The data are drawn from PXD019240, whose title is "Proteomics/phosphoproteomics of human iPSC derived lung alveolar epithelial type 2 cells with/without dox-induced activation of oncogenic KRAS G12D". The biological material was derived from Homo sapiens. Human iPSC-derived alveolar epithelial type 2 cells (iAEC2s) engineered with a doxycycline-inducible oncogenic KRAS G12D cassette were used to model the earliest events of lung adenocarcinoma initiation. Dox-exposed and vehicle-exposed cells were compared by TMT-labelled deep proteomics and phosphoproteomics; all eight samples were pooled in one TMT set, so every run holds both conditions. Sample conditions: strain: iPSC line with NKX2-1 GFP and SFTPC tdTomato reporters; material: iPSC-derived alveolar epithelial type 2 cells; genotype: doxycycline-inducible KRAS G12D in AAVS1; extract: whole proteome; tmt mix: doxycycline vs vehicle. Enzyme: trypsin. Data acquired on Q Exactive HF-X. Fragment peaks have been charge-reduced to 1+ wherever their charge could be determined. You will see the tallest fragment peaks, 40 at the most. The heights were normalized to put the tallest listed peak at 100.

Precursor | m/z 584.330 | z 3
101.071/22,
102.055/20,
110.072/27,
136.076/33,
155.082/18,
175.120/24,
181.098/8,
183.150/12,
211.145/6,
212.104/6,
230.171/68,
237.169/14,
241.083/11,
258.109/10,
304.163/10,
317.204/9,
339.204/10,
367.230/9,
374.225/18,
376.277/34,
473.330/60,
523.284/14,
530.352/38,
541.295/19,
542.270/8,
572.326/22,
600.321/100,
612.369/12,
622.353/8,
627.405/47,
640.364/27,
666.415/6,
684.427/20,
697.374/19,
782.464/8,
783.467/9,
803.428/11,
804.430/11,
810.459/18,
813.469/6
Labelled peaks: [(376.28, "y1 +K[TMT6plex]"), (473.33, "y2 +P"), (237.17, "y2++"), (530.35, "y3 +G"), (627.41, "y4 +P"), (684.43, "y5 +G"), (813.47, "y6 +E"), (317.20, "b1 +[TMT6plex]-S"), (374.23, "b2 +G"), (600.32, "b4 +PE"), (697.37, "b5 +P"), (810.46, "b6 +L"), (572.33, "a4"), (782.46, "a6"), (155.08, "GP internal"), (183.15, "PL-CO internal"), (211.15, "PL internal"), (212.10, "GPG internal"), (258.11, "QE internal"), (339.20, "PLQ internal"), (101.07, "Imm-Q"), (102.06, "Imm-E"), (230.17, "whole tag")]
Peptide call: [TMT6plex]-SGPEPLQEGPGPK[TMT6plex]
Chance of being right: 99%
Runners-up: none
Modifications: a TMT 6/10/11-plex tag on the N-terminus and a TMT 6/10/11-plex tag on K13 | Backbone bonds with an ion: 11 of 12 | Species: Homo sapiens | Observed mass: 1749.968 Da